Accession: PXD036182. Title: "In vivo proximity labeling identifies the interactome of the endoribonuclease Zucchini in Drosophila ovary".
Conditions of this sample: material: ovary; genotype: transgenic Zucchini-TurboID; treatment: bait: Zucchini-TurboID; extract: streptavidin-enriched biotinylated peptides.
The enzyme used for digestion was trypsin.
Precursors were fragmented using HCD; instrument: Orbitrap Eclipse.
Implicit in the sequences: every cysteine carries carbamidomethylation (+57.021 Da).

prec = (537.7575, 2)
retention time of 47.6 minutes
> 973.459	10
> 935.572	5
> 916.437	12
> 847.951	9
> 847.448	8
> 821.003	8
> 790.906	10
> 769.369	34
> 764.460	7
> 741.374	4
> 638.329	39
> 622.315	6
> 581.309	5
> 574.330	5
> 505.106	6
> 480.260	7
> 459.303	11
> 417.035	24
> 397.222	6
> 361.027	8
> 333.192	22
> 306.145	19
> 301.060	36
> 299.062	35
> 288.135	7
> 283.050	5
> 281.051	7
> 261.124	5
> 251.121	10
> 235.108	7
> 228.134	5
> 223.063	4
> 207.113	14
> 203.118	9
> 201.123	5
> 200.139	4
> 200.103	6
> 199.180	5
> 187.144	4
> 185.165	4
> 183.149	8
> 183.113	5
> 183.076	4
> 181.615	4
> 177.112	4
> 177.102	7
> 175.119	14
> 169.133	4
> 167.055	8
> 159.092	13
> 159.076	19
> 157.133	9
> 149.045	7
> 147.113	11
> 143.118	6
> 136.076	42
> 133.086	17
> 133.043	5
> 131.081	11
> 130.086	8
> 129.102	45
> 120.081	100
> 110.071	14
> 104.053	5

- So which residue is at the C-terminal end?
  K, lysine.

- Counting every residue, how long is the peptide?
  It has 9 residues.

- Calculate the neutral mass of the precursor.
  Computed: 1073.500 Da. Method: (m/z − 1.00728) × 2.

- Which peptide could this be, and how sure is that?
  TGFMGTFWK
P(correct): 99%

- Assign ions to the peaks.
  104.05: imm M, 120.08: imm F, 129.10: y1-H2O, 130.09: y1-NH3, 131.08: a2, 147.11: y1, 159.08: b2, 159.09: imm W, 288.14: b3-H2O, 306.15: b3, 333.19: y2, 480.26: y3, 581.31: y4, 638.33: y5, 769.37: y6, 916.44: y7, 973.46: y8

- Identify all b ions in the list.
  b2 and b3.

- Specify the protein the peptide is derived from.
  Protein kish (ksh, Q9VWH8), residues 37 to 45.

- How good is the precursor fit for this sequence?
  Calc. m/z 537.7575, error 0.0 ppm.